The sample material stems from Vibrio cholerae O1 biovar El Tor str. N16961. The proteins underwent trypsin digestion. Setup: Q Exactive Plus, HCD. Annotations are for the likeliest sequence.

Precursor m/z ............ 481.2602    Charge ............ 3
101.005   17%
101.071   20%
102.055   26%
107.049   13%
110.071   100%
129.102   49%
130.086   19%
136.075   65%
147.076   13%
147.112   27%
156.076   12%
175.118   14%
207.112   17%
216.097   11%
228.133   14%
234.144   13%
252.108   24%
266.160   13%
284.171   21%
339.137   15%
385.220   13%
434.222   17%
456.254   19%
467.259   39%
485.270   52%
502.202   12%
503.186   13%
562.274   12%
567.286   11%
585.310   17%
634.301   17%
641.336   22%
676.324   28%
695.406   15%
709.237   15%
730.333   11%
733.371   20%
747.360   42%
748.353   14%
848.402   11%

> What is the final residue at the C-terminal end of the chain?
The residue is lysine (K).

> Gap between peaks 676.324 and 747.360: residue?
The residue matching the gap of 71.036 is alanine (A), residue mass 71.037.

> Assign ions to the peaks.
147.112 [y(1) +K], 234.144 [y(2) +S], 434.222 [y(4) +AE], 676.324 [y(6) +NQ], 747.360 [y(7) +A], 485.270 [b(5)], 695.406 [b(7) +PL], 129.102 [y(1)-H2O], 130.086 [y(1)-NH3], 730.333 [y(7)-NH3], 467.259 [b(5)-H2O], 101.071 [immonium Q], 102.055 [immonium E]

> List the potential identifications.
KSAPTPLANQAESK - 99%

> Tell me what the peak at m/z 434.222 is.
That's y(4) at m/z 434.222, in other words the last 4 residues (AESK), charge 1+.